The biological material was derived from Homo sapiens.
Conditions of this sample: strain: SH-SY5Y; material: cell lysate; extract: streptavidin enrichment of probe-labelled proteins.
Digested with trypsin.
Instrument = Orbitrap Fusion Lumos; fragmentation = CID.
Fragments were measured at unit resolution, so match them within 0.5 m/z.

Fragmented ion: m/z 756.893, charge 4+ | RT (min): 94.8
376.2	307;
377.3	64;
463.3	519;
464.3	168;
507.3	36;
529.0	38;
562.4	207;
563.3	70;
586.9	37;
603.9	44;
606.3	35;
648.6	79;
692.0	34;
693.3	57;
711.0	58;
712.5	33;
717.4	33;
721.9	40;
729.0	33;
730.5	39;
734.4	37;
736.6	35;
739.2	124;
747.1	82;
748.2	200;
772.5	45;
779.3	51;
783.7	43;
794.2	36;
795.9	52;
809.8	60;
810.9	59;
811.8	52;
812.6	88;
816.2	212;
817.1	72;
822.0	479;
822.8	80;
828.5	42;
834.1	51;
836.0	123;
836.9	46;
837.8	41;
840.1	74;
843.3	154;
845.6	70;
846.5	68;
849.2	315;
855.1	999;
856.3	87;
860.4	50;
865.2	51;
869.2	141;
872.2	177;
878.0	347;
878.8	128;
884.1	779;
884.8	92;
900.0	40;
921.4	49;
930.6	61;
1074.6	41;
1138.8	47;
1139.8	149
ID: IK[TMT6plex]ETHFDTQNNISTMSAEWVSK[TMT6plex]
Confidence: probable
Alternatives: -
Elemental formula: C127[13C]8H212N32[15N]2O42S
Calculated mass: 3023.5428 Da
Protein: ATP-dependent DNA/RNA helicase DHX36 (DHX36, Q9H2U1)
Taxon: Homo sapiens
What each peak is: 376.2 (y1+), 377.3 (y1+ M+1), 463.3 (y2+), 464.3 (y2+ M+1), 562.4 (y3+), 563.3 (y3+ M+1), 730.5 (y4-H2O+), 734.4 (y11++), 748.2 (y4+), 822.0 (b19+++), 836.0 (b12++), 855.1 (b20+++), 884.1 (b21+++), 1074.6 (b17++)